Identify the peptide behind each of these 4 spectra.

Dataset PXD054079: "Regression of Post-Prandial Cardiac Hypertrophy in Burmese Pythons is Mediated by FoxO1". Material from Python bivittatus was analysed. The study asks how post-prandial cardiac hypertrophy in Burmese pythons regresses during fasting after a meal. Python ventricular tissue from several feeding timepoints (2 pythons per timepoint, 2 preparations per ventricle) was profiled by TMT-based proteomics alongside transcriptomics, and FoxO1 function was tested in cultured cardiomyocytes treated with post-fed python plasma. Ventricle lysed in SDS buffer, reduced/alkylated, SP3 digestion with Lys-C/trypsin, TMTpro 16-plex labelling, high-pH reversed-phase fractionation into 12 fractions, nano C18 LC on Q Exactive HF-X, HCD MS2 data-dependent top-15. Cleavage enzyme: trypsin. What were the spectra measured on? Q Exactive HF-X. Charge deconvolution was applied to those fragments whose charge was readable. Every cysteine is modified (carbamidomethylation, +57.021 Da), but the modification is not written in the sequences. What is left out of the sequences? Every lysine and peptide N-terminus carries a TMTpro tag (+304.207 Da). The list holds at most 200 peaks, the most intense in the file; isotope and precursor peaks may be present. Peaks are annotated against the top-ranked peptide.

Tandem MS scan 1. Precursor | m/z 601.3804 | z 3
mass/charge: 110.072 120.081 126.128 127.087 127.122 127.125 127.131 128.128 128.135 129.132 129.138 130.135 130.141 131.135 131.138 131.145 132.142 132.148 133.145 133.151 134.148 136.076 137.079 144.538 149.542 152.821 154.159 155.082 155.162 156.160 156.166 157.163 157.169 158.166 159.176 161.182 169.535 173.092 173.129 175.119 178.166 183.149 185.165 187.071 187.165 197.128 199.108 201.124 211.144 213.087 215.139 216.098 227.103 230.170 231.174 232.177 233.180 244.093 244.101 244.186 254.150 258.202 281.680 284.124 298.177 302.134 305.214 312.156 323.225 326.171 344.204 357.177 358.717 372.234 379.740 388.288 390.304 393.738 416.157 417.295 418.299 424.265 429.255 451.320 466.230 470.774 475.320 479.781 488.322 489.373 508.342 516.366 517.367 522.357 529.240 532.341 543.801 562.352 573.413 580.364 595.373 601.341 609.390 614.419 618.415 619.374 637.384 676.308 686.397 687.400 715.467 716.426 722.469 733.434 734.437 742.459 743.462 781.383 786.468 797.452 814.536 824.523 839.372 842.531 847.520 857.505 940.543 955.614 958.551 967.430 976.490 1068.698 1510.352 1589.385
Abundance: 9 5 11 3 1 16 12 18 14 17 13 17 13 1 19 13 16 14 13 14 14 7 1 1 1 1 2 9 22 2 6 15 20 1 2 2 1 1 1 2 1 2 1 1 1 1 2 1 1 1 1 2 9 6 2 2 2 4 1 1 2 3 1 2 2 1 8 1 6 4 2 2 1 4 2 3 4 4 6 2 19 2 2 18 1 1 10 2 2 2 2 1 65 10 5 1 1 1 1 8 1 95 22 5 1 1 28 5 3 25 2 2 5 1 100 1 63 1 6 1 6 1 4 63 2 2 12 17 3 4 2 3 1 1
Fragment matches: 451.32 -> y1 +K, 580.36 -> y2 +E, 637.38 -> y3 +G, 734.44 -> y4 +P, 847.52 -> y5 +L, 424.27 -> y5²⁺, 418.30 -> b1 +L, 517.37 -> b2 +V, 614.42 -> b3 +P, 743.46 -> b4 +E, 842.53 -> b5 +V, 955.61 -> b6 +I, 1068.70 -> b7 +L, 562.35 -> y2-H2O, 281.68 -> y2-H2O²⁺, 619.37 -> y3-H2O, 716.43 -> y4-H2O, 358.72 -> y4-H2O²⁺, 824.52 -> b5-H2O, 390.30 -> a1, 489.37 -> a2, 715.47 -> a4, 814.54 -> a5, 595.37 -> p-H2O³⁺, 127.09 -> int(PG-CO), 155.08 -> int(PG), 183.15 -> int(LP-CO), 187.07 -> int(GE), 197.13 -> int(VP), 199.11 -> int(PE-CO), 211.14 -> int(LP), 227.10 -> int(PE), 284.12 -> int(PGE), 326.17 -> int(VPE), 305.21 -> intact tag, 126.13 -> tag reporter, 127.12 -> tag reporter, 127.13 -> tag reporter, 127.13 -> tag reporter, 128.13 -> tag reporter, 128.14 -> tag reporter, 129.13 -> tag reporter, 129.14 -> tag reporter, 130.14 -> tag reporter, 130.14 -> tag reporter, 131.14 -> tag reporter, 131.14 -> tag reporter, 131.15 -> tag reporter, 132.14 -> tag reporter, 132.15 -> tag reporter, 133.15 -> tag reporter, 133.15 -> tag reporter, 134.15 -> tag reporter
First choice: LVPEVILPGEK [very high, 99%]
Calculated monoisotopic mass: 1801.1210 Da; Backbone bonds with an ion: 10 of 10; Observed mass: 1801.119 Da

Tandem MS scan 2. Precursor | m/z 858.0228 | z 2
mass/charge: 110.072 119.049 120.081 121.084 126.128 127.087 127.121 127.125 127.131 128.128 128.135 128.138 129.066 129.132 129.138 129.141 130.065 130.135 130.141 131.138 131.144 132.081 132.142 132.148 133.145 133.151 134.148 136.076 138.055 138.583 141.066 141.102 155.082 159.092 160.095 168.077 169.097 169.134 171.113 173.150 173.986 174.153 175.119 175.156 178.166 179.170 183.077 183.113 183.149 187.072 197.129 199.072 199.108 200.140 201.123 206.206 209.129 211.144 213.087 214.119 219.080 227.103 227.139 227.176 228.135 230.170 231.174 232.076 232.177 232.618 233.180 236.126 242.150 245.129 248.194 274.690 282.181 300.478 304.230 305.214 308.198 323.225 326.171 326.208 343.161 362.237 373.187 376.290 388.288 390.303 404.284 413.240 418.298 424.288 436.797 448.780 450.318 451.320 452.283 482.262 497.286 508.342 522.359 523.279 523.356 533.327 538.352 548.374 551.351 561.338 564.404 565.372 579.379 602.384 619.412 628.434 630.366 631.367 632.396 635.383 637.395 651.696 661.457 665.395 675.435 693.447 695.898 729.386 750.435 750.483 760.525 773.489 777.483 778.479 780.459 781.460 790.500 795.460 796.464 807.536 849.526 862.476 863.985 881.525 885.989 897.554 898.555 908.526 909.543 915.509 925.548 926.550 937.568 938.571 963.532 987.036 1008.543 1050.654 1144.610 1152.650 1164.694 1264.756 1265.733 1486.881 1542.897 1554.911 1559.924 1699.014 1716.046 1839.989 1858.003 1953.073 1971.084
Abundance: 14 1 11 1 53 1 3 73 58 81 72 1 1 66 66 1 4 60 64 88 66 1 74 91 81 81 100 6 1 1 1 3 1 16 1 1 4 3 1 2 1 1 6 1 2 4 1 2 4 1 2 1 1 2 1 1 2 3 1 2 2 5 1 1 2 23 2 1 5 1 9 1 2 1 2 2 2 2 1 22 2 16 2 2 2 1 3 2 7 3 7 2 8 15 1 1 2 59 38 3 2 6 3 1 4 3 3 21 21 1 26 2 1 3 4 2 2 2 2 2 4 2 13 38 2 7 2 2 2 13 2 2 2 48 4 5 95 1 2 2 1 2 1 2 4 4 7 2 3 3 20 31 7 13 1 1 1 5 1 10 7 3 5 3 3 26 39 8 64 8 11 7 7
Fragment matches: 451.32 -> y1 +K, 564.40 -> y2 +I, 693.45 -> y3 +E, 790.50 -> y4 +P, 937.57 -> y5 +F, 1050.65 -> y6 +L, 1164.69 -> y7 +N, 452.28 -> b1 +F, 551.35 -> b2 +V, 665.40 -> b3 +N, 778.48 -> b4 +L, 925.55 -> b5 +F, 675.44 -> y3-H2O, 908.53 -> b5-NH3, 424.29 -> a1, 523.36 -> a2, 637.40 -> a3, 750.48 -> a4, 897.55 -> a5, 199.11 -> int(PE-CO), 200.14 -> int(NL-CO), 214.12 -> int(VN), 227.10 -> int(PE), 228.14 -> int(NL), 245.13 -> int(FP), 120.08 -> imm F, 305.21 -> intact tag, 126.13 -> tag reporter, 127.12 -> tag reporter, 127.13 -> tag reporter, 127.13 -> tag reporter, 128.13 -> tag reporter, 128.14 -> tag reporter, 128.14 -> tag reporter, 129.13 -> tag reporter, 129.14 -> tag reporter, 129.14 -> tag reporter, 130.14 -> tag reporter, 130.14 -> tag reporter, 131.14 -> tag reporter, 131.14 -> tag reporter, 132.14 -> tag reporter, 132.15 -> tag reporter, 133.15 -> tag reporter, 133.15 -> tag reporter, 134.15 -> tag reporter, 121.08 -> imm F iso1
First choice: FVNLFPEIK [very high, 99%]
Calculated monoisotopic mass: 1714.0315 Da; Backbone bonds with an ion: 8 of 8; Observed mass: 1714.031 Da

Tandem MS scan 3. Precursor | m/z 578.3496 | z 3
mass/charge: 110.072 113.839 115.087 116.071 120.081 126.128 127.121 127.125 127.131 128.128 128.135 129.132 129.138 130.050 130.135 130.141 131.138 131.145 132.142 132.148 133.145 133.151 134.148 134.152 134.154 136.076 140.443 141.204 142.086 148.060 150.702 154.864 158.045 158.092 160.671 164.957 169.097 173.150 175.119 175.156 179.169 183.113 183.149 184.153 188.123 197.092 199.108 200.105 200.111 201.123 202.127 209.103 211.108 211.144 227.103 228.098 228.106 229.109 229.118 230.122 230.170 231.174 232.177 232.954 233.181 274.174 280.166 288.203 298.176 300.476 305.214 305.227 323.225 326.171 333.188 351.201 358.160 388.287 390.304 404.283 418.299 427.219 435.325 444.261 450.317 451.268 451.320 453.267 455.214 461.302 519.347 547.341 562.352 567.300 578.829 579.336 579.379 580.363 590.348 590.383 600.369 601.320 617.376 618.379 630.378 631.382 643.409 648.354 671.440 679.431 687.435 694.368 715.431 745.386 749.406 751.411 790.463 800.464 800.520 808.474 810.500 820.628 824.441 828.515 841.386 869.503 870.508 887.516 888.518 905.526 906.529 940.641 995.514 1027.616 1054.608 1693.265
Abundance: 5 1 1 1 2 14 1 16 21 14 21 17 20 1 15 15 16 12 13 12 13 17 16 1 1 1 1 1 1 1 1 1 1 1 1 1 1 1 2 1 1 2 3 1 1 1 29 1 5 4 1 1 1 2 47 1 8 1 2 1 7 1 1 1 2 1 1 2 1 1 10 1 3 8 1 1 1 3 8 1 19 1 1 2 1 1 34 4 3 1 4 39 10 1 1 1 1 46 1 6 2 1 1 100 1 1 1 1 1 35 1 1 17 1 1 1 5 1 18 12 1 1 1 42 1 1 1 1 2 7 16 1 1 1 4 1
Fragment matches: 451.32 -> y1 +K, 580.36 -> y2 +E, 679.43 -> y3 +V, 808.47 -> y4 +E, 905.53 -> y5 +P, 453.27 -> y5²⁺, 418.30 -> b1 +L, 547.34 -> b2 +E, 618.38 -> b3 +A, 715.43 -> b4 +P, 828.52 -> b5 +L, 1054.61 -> b7 +PE, 562.35 -> y2-H2O, 790.46 -> y4-H2O, 887.52 -> y5-H2O, 444.26 -> y5-H2O²⁺, 600.37 -> b3-H2O, 810.50 -> b5-H2O, 390.30 -> a1, 519.35 -> a2, 590.38 -> a3, 687.44 -> a4, 800.52 -> a5, 169.10 -> int(AP), 183.15 -> int(PL-CO), 199.11 -> int(PE-CO), 201.12 -> int(EV-CO), 211.11 -> int(EV-H2O), 211.14 -> int(PL), 227.10 -> int(PE), 229.12 -> int(EV), 326.17 -> int(PEV), 358.16 -> int(EVE), 455.21 -> int(PEVE), 305.21 -> intact tag, 126.13 -> tag reporter, 127.12 -> tag reporter, 127.13 -> tag reporter, 127.13 -> tag reporter, 128.13 -> tag reporter, 128.14 -> tag reporter, 129.13 -> tag reporter, 129.14 -> tag reporter, 130.14 -> tag reporter, 130.14 -> tag reporter, 131.14 -> tag reporter, 131.15 -> tag reporter, 132.14 -> tag reporter, 132.15 -> tag reporter, 133.15 -> tag reporter, 133.15 -> tag reporter, 134.15 -> tag reporter, 134.15 -> tag reporter, 134.15 -> tag reporter, 184.15 -> int(PL-CO) iso1, 200.11 -> int(PE-CO) iso1, 202.13 -> int(EV-CO) iso1, 228.11 -> int(PE) iso1, 229.11 -> int(PE) iso2, 230.12 -> int(EV) iso1
First choice: LEAPLPEVEK [very high, 99%]
Calculated monoisotopic mass: 1732.0268 Da; Backbone bonds with an ion: 9 of 9; Observed mass: 1732.027 Da

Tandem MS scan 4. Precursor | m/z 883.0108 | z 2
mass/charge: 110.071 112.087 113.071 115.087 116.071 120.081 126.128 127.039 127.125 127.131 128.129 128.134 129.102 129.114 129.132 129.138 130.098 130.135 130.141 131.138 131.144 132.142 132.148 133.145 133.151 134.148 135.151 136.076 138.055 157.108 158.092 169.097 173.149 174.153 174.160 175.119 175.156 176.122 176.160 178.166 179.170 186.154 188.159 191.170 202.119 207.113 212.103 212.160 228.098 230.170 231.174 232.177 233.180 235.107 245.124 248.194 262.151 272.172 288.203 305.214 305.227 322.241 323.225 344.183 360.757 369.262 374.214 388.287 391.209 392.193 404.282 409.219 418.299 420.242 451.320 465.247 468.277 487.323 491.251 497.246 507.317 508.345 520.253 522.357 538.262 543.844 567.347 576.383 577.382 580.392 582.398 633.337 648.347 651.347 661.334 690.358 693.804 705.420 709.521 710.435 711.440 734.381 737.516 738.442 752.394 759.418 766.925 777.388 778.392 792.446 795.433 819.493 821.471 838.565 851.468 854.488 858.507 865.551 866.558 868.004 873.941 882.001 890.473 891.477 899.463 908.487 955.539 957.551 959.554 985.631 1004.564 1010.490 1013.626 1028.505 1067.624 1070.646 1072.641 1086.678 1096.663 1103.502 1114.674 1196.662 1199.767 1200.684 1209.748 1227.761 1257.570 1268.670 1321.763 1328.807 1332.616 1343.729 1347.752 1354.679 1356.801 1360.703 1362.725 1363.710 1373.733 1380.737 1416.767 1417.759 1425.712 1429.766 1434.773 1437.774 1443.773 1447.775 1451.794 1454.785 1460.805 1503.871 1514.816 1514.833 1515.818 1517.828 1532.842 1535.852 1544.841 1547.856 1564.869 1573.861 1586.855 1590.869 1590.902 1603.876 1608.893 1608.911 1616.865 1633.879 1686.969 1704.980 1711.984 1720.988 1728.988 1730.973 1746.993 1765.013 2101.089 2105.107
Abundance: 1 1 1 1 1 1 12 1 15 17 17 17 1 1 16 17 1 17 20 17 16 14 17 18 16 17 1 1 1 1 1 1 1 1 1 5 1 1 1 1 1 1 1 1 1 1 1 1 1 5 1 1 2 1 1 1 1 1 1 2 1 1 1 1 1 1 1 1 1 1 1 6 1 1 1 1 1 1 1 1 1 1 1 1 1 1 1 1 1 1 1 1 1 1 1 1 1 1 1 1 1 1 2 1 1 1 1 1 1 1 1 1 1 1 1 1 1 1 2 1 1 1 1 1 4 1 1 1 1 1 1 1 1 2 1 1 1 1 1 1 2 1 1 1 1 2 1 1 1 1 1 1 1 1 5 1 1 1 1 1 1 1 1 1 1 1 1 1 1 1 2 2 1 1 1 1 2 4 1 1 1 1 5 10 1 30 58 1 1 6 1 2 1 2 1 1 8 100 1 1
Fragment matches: 175.12 -> y1 +R, 262.15 -> y2 +S, 409.22 -> y3 +F, 538.26 -> y4 +E, 651.35 -> y5 +L, 752.39 -> y6 +T, 899.46 -> y7 +F, 1028.51 -> y8 +E, 737.52 -> b1 +K, 866.56 -> b2 +E, 1013.63 -> b3 +F, 1114.67 -> b4 +T, 1227.76 -> b5 +L, 1356.80 -> b6 +E, 1503.87 -> b7 +F, 1590.90 -> b8 +S, 157.11 -> y1-H2O, 158.09 -> y1-NH3, 245.12 -> y2-NH3, 391.21 -> y3-H2O, 392.19 -> y3-NH3, 520.25 -> y4-H2O, 633.34 -> y5-H2O, 734.38 -> y6-H2O, 1010.49 -> y8-H2O, 1096.66 -> b4-H2O, 1209.75 -> b5-H2O, 709.52 -> a1, 838.57 -> a2, 985.63 -> a3, 1086.68 -> a4, 1199.77 -> a5, 1328.81 -> a6, 1765.01 -> p, 112.09 -> imm R-NH3, 120.08 -> imm F, 129.11 -> imm R, 305.21 -> intact tag, 126.13 -> tag reporter, 127.13 -> tag reporter, 127.13 -> tag reporter, 128.13 -> tag reporter, 128.13 -> tag reporter, 129.13 -> tag reporter, 129.14 -> tag reporter, 130.14 -> tag reporter, 130.14 -> tag reporter, 131.14 -> tag reporter, 131.14 -> tag reporter, 132.14 -> tag reporter, 132.15 -> tag reporter, 133.15 -> tag reporter, 133.15 -> tag reporter, 134.15 -> tag reporter, 135.15 -> tag reporter, 176.12 -> y1 iso1
First choice: KEFTLEFSR [high, 90%]
Calculated monoisotopic mass: 1764.0067 Da; Backbone bonds with an ion: 8 of 8; Observed mass: 1764.007 Da